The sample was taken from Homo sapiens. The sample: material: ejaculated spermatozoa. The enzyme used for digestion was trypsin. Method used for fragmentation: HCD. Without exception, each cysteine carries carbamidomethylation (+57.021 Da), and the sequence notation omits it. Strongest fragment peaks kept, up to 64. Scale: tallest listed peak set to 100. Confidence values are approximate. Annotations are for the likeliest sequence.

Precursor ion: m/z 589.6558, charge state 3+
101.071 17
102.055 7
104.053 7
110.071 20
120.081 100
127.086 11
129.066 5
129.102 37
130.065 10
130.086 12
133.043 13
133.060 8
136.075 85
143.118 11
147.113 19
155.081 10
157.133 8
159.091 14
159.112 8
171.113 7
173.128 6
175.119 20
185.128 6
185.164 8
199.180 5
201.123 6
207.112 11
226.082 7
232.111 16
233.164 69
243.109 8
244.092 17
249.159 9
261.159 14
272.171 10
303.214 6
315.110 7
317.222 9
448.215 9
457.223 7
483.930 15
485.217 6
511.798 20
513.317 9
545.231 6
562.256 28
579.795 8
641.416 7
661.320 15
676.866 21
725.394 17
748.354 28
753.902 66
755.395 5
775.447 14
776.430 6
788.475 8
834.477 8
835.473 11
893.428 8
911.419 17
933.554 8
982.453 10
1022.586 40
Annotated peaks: {"int AG-CO": 101.071, "Imm-H": 110.071, "Imm-F": 120.081, "int GP-CO": 127.086, "int AG": 129.066, "Imm-C(cam)": 133.043, "int IG-CO": 143.118, "int GP": 155.081, "int IG": 171.113, "y(1)": 175.119, "a(2)": 233.164, "b(2)": 261.159, "y(2)": 272.171, "int PGC": 315.110, "y(13) 3+": 483.930, "y(9) 2+": 511.798, "y(5)": 513.317, "y(6)": 641.416, "y(12) 2+": 676.866, "y(13) 2+": 725.394, "y(14) 2+": 753.902, "y(7)": 788.475, "y(9)": 1022.586}
Proposed sequence: FIGPGCLPHFKAGLPR (very strong, 99%)
Formula: C83H127N23O18S; Calculated monoisotopic mass: 1765.9450 Da; Precursor error: +0.3 ppm; Matched intensity: 50%; Backbone bonds with an ion: 9 of 15; Protein: Acrosin (ACR, P10323); Protein's organism: Homo sapiens; Order not fixed by the main ion series: F1-I2, G5-L7, P8-H9, A12-L14